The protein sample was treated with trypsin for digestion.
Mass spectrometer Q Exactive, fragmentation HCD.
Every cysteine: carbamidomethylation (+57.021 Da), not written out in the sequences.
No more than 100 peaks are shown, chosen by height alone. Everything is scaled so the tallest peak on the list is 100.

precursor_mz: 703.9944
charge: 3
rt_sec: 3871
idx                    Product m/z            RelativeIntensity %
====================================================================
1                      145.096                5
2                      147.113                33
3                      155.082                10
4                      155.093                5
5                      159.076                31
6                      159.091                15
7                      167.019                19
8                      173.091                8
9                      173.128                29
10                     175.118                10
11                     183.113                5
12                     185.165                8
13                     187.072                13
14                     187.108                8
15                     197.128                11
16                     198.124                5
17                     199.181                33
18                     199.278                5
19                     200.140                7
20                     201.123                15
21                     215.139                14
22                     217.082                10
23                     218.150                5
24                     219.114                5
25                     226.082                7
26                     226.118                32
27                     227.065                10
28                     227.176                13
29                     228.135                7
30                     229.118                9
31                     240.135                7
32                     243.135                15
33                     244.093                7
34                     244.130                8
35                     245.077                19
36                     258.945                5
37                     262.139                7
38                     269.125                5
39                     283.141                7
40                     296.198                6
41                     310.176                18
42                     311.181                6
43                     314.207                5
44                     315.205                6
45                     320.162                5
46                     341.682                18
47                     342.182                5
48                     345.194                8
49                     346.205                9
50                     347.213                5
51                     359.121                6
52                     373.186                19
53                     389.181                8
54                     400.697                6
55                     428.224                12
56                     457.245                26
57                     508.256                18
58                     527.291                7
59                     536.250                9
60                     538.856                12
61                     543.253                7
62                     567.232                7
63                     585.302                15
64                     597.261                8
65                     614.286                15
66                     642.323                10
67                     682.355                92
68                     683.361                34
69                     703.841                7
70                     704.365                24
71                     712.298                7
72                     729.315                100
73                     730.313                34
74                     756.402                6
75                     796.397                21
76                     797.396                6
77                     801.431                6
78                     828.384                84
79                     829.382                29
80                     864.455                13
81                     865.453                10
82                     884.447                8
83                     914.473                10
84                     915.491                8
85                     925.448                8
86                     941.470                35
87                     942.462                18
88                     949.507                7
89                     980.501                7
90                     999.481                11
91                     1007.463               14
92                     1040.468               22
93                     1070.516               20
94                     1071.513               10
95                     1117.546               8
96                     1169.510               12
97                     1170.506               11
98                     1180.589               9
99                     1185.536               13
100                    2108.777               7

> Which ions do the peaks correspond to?
147.113: y1
155.082: internal PG
159.076: a2
187.072: b2
215.139: internal LE-CO
217.082: internal ED-CO
219.114: internal AF
226.082: internal EN-H2O
226.118: internal PGA
227.065: internal ED-H2O
243.135: internal LE
244.093: internal EN
245.077: internal ED
269.125: internal NPG
310.176: y2
311.181: y2 isotope
341.682: y6++
342.182: y6++ isotope
359.121: b4
373.186: internal PGAF
428.224: internal DGRV
457.245: y3
536.250: internal PGAFY
585.302: y5
597.261: b6-NH3
614.286: b6
682.355: y6
683.361: y6 isotope
712.298: b7-NH3
729.315: b7
730.313: b7 isotope
796.397: y7
797.396: y7 isotope
828.384: b8
829.382: b8 isotope
925.448: y8
941.470: b9
1040.468: y9
1070.516: b10
1071.513: b10 isotope
1169.510: y10
1170.506: y10 isotope
1185.536: b11

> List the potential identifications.
1. N[Deamidated]ADGRVDVLEDENPGAFYK - 95%

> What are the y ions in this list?
y1, y2, y3, y5, y6, y7, y8, y9 and y10.